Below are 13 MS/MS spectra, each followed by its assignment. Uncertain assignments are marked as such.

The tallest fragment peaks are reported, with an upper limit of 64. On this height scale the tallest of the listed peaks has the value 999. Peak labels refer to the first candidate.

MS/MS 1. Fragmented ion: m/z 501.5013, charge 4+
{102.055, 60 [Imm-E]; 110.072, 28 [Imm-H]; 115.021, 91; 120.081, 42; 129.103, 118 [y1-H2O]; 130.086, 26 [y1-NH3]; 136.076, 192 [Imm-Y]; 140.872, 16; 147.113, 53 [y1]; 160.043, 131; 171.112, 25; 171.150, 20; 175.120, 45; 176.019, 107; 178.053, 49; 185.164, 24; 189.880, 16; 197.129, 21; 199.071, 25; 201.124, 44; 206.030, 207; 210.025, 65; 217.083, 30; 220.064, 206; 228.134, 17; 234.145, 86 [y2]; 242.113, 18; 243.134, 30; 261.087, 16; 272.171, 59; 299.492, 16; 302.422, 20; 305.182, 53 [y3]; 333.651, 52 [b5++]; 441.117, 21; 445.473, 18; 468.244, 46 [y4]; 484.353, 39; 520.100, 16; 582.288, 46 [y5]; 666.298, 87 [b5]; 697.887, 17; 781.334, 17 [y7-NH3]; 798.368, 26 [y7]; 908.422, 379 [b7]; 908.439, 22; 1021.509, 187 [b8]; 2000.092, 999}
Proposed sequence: RQEDHIELIASENYASK
Est. probability: 0.99
Could also be: none
Error: +0.3 ppm; Neutral mass: 2001.976 Da

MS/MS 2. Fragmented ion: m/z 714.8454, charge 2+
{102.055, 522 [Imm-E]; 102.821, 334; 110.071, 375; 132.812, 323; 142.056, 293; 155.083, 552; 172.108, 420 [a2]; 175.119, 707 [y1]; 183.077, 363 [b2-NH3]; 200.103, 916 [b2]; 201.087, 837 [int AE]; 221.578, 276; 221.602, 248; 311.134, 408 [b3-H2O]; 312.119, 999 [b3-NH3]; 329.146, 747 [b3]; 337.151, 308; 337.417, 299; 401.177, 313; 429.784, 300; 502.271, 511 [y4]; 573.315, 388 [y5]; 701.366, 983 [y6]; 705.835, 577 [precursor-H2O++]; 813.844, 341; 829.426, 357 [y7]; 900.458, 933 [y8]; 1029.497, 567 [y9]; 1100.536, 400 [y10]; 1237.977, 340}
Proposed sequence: QAEAEAQQAQQAR
Est. probability: 0.99
Could also be: none
Error: +0.6 ppm; Neutral mass: 1427.676 Da

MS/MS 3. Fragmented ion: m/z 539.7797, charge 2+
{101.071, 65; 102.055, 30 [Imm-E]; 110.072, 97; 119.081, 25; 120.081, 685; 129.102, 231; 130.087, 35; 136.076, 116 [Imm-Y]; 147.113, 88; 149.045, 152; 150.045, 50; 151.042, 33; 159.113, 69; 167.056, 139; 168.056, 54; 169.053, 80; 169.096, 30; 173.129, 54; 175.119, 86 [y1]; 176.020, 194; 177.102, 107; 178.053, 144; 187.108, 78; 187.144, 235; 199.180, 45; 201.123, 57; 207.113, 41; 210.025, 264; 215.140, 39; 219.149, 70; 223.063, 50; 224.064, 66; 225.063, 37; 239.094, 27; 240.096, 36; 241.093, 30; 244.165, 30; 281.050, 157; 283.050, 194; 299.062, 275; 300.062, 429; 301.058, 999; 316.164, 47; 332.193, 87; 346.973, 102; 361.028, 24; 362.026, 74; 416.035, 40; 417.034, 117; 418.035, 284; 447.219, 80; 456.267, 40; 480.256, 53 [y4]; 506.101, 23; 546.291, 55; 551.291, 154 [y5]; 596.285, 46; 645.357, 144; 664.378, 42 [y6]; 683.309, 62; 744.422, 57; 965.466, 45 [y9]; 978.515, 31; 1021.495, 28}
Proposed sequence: LGDELAAYAR
Est. probability: 0.90
Could also be: none
Error: -0.6 ppm; Neutral mass: 1077.545 Da

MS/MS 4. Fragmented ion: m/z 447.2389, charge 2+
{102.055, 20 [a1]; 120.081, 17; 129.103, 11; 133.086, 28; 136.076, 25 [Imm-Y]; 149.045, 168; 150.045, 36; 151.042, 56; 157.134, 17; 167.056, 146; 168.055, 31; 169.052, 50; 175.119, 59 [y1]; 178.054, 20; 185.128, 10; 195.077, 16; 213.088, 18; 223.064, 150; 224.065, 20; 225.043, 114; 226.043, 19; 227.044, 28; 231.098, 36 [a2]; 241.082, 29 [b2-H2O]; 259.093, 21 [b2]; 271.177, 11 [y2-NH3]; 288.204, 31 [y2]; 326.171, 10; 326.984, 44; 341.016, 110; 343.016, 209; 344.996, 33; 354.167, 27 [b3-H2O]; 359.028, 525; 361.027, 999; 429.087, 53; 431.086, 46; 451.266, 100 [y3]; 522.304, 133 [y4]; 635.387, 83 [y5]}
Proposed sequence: EELAYLR
Est. probability: 0.99
Could also be: none
Error: -2.4 ppm; Neutral mass: 892.463 Da

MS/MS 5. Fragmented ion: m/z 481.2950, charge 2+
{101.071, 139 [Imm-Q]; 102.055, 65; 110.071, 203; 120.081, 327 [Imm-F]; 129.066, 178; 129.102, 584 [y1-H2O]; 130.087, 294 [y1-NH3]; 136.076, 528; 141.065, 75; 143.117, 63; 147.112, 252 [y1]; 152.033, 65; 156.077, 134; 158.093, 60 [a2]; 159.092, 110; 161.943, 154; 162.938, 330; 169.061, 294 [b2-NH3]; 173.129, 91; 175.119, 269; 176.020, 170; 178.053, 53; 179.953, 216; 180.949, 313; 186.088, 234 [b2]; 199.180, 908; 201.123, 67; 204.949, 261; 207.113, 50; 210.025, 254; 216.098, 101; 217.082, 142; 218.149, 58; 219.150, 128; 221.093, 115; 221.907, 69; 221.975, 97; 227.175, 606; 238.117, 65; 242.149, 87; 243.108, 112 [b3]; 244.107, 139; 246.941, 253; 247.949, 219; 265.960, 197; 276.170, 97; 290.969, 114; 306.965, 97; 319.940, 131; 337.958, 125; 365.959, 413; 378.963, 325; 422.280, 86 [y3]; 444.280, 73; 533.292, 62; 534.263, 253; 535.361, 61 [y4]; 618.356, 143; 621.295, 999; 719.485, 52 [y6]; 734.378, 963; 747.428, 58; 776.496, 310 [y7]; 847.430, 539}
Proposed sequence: GQGALLFKK
Est. probability: 0.90
Could also be: none
Error: -0.2 ppm; Neutral mass: 960.575 Da

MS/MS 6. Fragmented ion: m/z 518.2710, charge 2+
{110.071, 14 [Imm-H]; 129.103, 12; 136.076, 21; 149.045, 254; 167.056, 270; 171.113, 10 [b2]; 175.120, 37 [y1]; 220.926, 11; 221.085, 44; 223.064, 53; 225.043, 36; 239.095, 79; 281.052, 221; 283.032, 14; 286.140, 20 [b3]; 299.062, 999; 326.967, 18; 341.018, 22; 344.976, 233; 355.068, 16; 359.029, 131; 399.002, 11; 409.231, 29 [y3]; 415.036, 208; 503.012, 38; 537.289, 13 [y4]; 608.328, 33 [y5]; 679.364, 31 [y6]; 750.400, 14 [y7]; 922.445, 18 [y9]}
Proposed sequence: LGDAAAQPHR
Est. probability: 0.90
Could also be: none
Error: +1.6 ppm; Neutral mass: 1034.527 Da

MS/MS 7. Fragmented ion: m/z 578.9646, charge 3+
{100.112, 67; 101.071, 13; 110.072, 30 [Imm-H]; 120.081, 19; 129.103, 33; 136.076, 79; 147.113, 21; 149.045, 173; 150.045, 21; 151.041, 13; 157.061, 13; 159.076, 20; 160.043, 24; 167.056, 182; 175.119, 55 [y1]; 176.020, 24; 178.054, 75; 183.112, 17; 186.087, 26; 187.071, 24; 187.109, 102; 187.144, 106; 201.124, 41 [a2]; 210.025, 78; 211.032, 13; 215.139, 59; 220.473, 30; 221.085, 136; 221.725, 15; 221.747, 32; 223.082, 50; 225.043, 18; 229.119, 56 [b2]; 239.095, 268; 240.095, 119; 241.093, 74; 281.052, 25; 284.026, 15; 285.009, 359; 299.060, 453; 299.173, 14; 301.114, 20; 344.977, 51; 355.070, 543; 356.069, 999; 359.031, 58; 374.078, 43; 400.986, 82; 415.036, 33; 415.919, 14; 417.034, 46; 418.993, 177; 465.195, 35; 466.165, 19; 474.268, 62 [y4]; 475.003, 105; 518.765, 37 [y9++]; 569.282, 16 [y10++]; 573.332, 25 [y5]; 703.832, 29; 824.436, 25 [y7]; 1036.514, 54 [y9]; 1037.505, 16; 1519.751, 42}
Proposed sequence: IDANIATPDHNVPTTR
Est. probability: 0.90
Could also be: none
Error: +1.3 ppm; Neutral mass: 1733.872 Da

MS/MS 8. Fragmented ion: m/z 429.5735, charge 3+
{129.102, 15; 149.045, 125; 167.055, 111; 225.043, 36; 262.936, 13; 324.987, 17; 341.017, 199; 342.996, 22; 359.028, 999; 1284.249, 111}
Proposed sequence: KVEVAVEKNDR
Est. probability: 0.60
Could also be: other 0.40
Neutral mass: 1285.699 Da

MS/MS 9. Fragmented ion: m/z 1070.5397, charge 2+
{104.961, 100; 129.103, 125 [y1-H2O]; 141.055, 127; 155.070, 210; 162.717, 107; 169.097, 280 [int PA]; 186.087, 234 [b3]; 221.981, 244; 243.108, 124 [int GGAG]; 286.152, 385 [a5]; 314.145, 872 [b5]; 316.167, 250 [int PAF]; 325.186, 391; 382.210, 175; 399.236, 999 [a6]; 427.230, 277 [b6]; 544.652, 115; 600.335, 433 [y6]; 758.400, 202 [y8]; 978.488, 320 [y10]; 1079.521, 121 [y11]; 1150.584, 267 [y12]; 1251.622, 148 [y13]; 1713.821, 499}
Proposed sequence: AGGAGIPAFFTATGYGTPVAEGK
Est. probability: 0.90
Could also be: none
Error: +0.6 ppm; Neutral mass: 2139.065 Da

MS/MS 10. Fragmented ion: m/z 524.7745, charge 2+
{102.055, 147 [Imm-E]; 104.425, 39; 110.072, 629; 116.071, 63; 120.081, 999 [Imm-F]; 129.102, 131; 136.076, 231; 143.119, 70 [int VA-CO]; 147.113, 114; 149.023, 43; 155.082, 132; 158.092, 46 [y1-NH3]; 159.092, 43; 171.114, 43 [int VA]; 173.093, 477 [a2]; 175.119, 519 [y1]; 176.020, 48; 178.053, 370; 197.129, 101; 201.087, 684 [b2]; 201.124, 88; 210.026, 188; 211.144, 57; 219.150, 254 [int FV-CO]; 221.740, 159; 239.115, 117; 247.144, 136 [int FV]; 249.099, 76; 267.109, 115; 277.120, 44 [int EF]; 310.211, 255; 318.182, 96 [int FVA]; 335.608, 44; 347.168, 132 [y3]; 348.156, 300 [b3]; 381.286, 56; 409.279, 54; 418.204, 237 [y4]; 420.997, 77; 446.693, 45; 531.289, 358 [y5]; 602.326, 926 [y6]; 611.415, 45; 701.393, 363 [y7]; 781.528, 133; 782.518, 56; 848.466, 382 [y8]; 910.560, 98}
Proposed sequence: AEFVALAGDR
Est. probability: 0.99
Could also be: none
Error: -0.4 ppm; Neutral mass: 1047.534 Da

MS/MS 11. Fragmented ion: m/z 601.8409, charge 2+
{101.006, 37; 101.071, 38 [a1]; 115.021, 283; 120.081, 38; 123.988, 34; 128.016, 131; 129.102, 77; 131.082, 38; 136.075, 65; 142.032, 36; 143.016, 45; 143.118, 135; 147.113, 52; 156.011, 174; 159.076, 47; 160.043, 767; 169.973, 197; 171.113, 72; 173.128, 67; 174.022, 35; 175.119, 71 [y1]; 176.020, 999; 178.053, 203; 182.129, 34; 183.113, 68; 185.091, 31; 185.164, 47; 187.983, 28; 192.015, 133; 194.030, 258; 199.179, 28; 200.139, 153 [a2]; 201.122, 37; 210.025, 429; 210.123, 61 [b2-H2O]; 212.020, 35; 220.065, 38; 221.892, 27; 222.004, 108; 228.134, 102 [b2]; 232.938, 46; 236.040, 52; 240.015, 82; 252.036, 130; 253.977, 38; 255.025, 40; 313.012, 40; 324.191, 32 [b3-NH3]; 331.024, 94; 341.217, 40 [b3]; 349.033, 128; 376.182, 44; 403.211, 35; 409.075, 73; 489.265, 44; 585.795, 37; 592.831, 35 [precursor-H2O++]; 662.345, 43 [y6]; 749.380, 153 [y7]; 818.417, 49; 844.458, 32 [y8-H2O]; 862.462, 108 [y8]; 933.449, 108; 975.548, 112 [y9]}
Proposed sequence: QVILSSADTLR
Est. probability: 0.90
Could also be: none
Error: +0.5 ppm; Neutral mass: 1201.667 Da

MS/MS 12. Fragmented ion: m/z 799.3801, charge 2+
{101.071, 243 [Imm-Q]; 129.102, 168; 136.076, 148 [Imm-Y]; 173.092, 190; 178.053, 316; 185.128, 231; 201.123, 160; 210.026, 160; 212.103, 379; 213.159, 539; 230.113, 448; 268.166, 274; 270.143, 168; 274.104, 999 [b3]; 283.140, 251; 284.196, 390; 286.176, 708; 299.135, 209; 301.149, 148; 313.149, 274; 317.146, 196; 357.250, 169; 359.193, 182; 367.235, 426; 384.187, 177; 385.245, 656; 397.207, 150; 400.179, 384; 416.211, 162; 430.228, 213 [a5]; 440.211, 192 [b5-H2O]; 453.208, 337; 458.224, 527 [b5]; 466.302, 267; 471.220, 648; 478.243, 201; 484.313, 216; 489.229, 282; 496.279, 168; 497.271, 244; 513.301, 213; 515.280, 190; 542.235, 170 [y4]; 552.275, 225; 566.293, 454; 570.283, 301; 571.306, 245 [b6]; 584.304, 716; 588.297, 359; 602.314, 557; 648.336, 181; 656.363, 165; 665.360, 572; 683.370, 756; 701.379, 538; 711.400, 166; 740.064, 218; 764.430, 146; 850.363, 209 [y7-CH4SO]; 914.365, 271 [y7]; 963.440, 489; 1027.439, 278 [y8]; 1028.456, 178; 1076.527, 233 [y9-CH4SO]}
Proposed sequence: TGDIAIIQEDGYM(+15.99)R
Est. probability: 0.90
Could also be: none
Error: +0.2 ppm; Neutral mass: 1596.746 Da

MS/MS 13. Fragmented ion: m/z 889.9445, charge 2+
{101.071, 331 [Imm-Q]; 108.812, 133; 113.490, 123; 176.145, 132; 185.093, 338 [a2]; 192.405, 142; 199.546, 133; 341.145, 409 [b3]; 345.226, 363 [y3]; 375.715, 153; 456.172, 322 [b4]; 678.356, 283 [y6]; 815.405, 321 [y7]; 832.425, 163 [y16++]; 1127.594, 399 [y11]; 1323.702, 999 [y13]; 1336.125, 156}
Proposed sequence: DPQDPVGALAHAFDAVR
Est. probability: 0.90
Could also be: none
Error: -0.2 ppm; Neutral mass: 1777.874 Da

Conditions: Digestion enzyme: trypsin. Data acquired on Orbitrap Fusion. Fragment m/z values are singly charged equivalents where a charge could be assigned, and as recorded otherwise.